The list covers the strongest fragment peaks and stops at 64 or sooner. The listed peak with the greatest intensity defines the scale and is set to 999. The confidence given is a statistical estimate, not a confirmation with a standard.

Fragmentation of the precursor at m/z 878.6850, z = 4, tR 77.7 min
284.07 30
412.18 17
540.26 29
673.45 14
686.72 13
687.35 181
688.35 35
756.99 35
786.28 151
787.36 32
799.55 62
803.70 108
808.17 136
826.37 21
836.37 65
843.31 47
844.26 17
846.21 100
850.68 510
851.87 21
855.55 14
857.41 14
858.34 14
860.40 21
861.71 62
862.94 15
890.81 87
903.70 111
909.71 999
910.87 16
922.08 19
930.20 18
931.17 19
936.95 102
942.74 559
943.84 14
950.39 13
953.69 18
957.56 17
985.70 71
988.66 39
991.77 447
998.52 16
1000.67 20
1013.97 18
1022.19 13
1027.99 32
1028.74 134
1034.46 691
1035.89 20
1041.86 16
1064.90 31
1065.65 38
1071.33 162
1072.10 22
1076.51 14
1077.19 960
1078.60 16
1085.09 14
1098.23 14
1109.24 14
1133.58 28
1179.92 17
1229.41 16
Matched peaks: 909.71: y25 3+ | 1077.19: y29 3+ | 1034.46: y28 3+ | 942.74: y26 3+ | 991.77: y27 3+ | 687.35: b6 | 786.28: b7 | 903.70: y25-H2O 3+ or y25-NH3 3+ | 890.81: y17 2+ | 799.55: y22 3+ | 843.31: b8 | 688.35: b6 13C | 787.36: b7 13C | 284.07: b3 | 540.26: b5 | 1133.58: y31 3+ | 844.26: b8 13C
Peptide call: [Acetyl]-AGLQQFVGSWQETEKEGFEEMATALGLAADKK
Confidence: very likely, 90%
Alternative assignments: n/a
Modified residues: acetylation on the N-terminus
Formula: C155H239N39O52S
Mass error: +3.8 ppm
Bond coverage: 9 of 31
Order not fixed by the main ion series: G2-L3, S9-W10, Q11-K15, E16-K32

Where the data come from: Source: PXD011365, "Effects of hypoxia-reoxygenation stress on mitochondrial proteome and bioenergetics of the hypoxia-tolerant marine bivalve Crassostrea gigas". Material from Magallana gigas was analysed. Recorded for this sample: material: gill mitochondria. The sample was digested using trypsin. Fragmented using CID. Expect fragment mass errors of up to 0.5 m/z.